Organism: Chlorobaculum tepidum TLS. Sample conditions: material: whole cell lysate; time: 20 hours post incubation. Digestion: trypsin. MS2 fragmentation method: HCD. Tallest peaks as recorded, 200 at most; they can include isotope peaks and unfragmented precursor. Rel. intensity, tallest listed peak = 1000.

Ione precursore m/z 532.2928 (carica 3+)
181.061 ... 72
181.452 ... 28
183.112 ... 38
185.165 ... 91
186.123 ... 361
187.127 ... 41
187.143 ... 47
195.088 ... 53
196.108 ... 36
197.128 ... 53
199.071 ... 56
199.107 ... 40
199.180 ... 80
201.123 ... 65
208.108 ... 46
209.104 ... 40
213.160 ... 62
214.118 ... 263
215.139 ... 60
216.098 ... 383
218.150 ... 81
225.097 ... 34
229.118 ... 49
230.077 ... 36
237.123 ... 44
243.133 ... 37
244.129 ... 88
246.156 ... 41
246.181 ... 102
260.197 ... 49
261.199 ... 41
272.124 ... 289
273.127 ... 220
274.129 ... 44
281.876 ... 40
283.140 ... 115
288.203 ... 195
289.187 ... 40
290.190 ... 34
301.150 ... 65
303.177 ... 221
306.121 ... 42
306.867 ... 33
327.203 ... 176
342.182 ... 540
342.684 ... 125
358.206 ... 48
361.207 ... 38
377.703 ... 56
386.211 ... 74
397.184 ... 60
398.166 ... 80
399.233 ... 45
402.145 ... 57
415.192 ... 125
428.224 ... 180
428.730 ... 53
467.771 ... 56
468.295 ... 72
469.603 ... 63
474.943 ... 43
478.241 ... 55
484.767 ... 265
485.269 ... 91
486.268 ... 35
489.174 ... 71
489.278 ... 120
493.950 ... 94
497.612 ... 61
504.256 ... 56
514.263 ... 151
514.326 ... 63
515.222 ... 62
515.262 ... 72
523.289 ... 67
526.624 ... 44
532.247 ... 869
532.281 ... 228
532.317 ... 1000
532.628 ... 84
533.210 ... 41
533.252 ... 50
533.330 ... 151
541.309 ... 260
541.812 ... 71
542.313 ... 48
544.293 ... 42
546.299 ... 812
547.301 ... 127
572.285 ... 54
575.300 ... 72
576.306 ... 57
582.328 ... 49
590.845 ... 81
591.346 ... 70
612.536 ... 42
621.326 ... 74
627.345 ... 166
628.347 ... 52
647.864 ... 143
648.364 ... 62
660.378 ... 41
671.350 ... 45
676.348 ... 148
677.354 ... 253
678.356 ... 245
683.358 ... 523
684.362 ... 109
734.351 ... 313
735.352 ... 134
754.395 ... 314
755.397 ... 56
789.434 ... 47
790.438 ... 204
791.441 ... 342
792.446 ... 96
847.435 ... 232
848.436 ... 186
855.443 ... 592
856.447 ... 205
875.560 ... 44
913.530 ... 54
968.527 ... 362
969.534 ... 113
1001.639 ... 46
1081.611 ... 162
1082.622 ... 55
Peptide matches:
1. DGKNVIITAHGNSLR (confidence 0.99)
Formula: C67H115N23O22; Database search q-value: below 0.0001; Protein match: 2,3-bisphosphoglycerate-dependent phosphoglycerate mutase (gpmA, Q8KFC8); Residues: 173-187; Taxon: Chlorobaculum tepidum; Observed mass: 1593.857 Da
Peaks accounted for: 288.203 = y2+, 489.278 = y4+, 546.299 = y5+, 683.358 = y6+, 342.182 = y6++, 754.395 = y7+, 377.703 = y7++, 855.443 = y8+, 428.224 = y8++, 968.527 = y9+, 484.767 = y9++, 1081.611 = y10+, 541.309 = y10++, 590.845 = y11++, 647.864 = y12++, 474.943 = y13+++, 493.950 = y14+++, 301.150 = b3+, 415.192 = b4+, 514.263 = b5+, 627.345 = b6+, 358.206 = y3-NH3+, 582.328 = y11-NH3++, 283.140 = b3-H2O+, 397.184 = b4-H2O+, 398.166 = b4-NH3+, 486.268 = a5+, 183.112 = int. SL-H2O, 185.165 = int. VI-CO, 186.123 = int. GK, 187.143 = int. IT-CO, 195.088 = int. HG, 197.128 = int. IT-H2O, 201.123 = int. SL, 209.104 = int. AH, 213.160 = int. VI, 214.118 = int. NV, 215.139 = int. IT, 327.203 = int. NVI, 399.233 = int. GKNV, 187.127 = int. GK M+1, 342.684 = y6++ M+1, 428.730 = y8++ M+1, 485.269 = y9++ M+1, 515.262 = b5+ M+1, 541.812 = y10++ M+1, 542.313 = y10++ M+2, 547.301 = y5+ M+1, 591.346 = y11++ M+1, 628.347 = b6+ M+1, 648.364 = y12++ M+1, 684.362 = y6+ M+1, 755.397 = y7+ M+1, 856.447 = y8+ M+1, 969.534 = y9+ M+1, 1082.622 = y10+ M+1